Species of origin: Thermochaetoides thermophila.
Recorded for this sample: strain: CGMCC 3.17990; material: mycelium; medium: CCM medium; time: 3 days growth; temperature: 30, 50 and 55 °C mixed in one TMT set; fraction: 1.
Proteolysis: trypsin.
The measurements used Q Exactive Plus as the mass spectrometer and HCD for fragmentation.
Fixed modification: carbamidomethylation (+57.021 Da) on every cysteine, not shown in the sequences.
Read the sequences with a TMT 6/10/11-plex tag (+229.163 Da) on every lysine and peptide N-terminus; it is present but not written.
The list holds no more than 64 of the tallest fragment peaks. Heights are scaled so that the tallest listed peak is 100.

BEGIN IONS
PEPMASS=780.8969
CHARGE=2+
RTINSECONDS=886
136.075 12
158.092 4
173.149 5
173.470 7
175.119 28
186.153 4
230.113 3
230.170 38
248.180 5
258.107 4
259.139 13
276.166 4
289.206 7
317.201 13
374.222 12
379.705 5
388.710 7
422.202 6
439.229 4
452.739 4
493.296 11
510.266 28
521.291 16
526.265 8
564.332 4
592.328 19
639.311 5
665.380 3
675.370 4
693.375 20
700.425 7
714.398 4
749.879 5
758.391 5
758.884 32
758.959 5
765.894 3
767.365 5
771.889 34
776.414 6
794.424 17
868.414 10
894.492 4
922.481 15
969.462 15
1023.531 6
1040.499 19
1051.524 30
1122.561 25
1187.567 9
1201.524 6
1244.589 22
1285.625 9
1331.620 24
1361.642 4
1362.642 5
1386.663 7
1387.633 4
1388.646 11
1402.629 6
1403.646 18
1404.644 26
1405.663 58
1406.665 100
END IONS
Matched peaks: {"175.119": "y1 +R", "276.166": "y2 +T", "439.229": "y3 +Y", "510.266": "y4 +A", "639.311": "y5 +E", "767.365": "y6 +Q", "868.414": "y7 +T", "969.462": "y8 +T", "1040.499": "y9 +A", "1187.567": "y10 +F", "1244.589": "y11 +G", "317.201": "b1 +S", "374.222": "b2 +G", "521.291": "b3 +F", "592.328": "b4 +A", "693.375": "b5 +T", "794.424": "b6 +T", "922.481": "b7 +Q", "1051.524": "b8 +E", "1122.561": "b9 +A", "1285.625": "b10 +Y", "1386.663": "b11 +T", "158.092": "y1-NH3", "259.139": "y2-NH3", "422.202": "y3-NH3", "675.370": "b5-H2O", "776.414": "b6-H2O", "289.206": "a1", "493.296": "a3", "564.332": "a4", "665.380": "a5", "894.492": "a7", "1023.531": "a8", "771.889": "precursor-H2O²⁺", "230.113": "int. TQ", "258.107": "int. QE", "136.075": "imm(Y)", "230.170": "cleaved tag"}
Peptide call: SGFATTQEAYTR [0.99]
Modifications: only the fixed ones; Elemental formula: C65[13C]4H106N17[15N]O23; Calculated monoisotopic mass: 1559.7783 Da; Share of listed intensity explained: 57%; Bonds covered: 11 of 11; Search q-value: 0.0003; Protein match: GST C-terminal domain-containing protein (CTHT_0030670, G0S446); Position in protein: 140-151; Taxon: Chaetomium thermophilum; Neutral mass: 1559.779 Da; Residues whose order the peaks leave open: none